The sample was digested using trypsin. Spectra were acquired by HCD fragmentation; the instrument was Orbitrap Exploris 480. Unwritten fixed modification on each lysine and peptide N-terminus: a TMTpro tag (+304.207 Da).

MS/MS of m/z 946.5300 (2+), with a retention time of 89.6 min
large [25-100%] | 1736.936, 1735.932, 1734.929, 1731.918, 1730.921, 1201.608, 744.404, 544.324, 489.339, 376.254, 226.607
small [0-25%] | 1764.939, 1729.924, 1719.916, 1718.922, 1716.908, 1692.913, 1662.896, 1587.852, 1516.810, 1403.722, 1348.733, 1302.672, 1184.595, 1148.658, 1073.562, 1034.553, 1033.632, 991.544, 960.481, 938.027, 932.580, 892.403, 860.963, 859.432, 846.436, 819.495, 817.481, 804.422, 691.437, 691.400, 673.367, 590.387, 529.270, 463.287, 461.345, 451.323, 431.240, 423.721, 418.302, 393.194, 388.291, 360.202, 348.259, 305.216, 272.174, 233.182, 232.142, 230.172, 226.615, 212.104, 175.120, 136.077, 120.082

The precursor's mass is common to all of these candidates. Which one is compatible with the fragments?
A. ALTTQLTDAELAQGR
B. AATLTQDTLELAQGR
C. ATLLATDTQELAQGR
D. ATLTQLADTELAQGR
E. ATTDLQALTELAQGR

Chosen: A (ALTTQLTDAELAQGR). b and y ions matched to peaks: 22 for A, 9 for B, 11 for C, 17 for D and 9 for E.

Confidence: 0.99
Ion assignments:
175.12,y1
232.14,y2
360.20,y3
431.24,y4
544.32,y5
673.37,y6
744.40,y7
859.43,y8
960.48,y9
1073.56,y10
1302.67,y12
1403.72,y13
1516.81,y14
376.25,b1
489.34,b2
590.39,b3
691.44,b4
819.50,b5
932.58,b6
1033.63,b7
1148.66,b8
1348.73,b10
1184.60,y11-17
348.26,a1
461.35,a2
305.22,whole tag